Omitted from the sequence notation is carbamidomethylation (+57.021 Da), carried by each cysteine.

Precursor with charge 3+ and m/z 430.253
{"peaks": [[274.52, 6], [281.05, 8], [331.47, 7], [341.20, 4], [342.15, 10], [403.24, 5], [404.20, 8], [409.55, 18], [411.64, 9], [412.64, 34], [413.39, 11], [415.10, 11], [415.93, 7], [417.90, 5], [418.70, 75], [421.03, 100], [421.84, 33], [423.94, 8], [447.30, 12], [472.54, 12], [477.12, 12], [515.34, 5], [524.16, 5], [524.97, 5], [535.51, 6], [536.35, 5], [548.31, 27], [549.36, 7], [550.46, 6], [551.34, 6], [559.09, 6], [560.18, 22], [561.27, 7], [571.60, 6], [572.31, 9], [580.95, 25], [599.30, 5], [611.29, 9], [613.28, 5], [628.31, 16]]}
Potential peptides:
1) KIEQELTTAKK - 0.99
Modified residues: none
Formula: C56H101N15O19
Calculated mass: 1287.7398 Da
Explained intensity: 23%
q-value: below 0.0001
Observed mass: 1287.737 Da
Residues whose order the peaks leave open: I2-E5, A9-K11
Peaks accounted for: {"b7-H2O 2+": 412.64, "y5": 548.31, "y10 2+": 580.95, "b5": 628.31, "y4": 447.30, "b8 2+": 472.54, "y5 iso1": 549.36}

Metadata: Sample: Magallana gigas. Conditions of this sample: material: gill mitochondria; extract: phosphoprotein-enriched mitochondrial proteins. The peptides come from proteins digested with trypsin. Fragment tolerance: 0.5 m/z.